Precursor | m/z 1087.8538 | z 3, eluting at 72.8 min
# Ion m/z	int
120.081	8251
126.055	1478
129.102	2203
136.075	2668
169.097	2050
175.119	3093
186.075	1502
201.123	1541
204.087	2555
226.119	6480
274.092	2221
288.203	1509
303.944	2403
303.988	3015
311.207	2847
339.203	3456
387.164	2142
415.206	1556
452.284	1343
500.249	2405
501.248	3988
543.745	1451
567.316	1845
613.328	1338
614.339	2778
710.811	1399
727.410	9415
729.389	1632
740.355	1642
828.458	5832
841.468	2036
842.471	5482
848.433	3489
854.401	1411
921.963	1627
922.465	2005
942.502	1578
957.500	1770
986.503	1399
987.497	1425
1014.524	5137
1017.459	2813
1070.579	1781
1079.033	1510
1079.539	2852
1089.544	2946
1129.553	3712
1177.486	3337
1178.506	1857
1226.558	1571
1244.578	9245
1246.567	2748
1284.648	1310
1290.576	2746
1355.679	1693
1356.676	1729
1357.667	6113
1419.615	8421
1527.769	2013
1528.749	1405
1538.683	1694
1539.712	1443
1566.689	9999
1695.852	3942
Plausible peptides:
* [Gln->pyro-Glu]-QFRPPMGGYC[Carbamidomethyl]IEFPAGLIDDGETPEAAALR [very strong]
Theoretical neutral mass: 3260.5271 Da
Source protein: ADP-sugar pyrophosphatase (NUDT5, Q9UKK9)
Protein positions: 82-111
Neutral mass: 3260.540 Da
Labelled peaks: y1 at 175.12 | y2 at 288.20 | y7 at 727.41 | y8 at 828.46 | y9 at 957.50 | y10 at 1014.52 | y11 at 1129.55 | y12 at 1244.58 | y13 at 1357.67 | y15 at 1527.77 | y17 at 1695.85 | y17^2 at 848.43 | y18^2 at 921.96 | b3 at 415.21 | b6 at 740.36 | b8 at 854.40 | b9 at 1017.46 | b10 at 1177.49 | b11 at 1290.58 | b12 at 1419.62 | b13 at 1566.69 | y6-17 at 613.33 | y12-18 at 1226.56 | a13 at 1538.68 | int PA at 169.10 | int PAG at 226.12 | int PAGL at 339.20 | int PAGLI at 452.28 | int PAGLID at 567.32 | Imm-F at 120.08 | Imm-Y at 136.08 | y18^2 isotope at 922.47

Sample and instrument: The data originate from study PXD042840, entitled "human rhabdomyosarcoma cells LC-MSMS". The biological source of the sample is Homo sapiens. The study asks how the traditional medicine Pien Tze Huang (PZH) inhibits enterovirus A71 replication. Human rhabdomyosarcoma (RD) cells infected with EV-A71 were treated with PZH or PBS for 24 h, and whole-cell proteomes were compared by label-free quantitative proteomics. Recorded for this sample: strain: RD cell line; EV-A71 strain H; material: cells; medium: DMEM with 2% FBS; treatment: EV-A71 infection + vehicle (PBS); dose: MOI 0.01; time: 24 h. Digestion protease: trypsin. MS2 spectra: HCD, acquired on Q Exactive HF.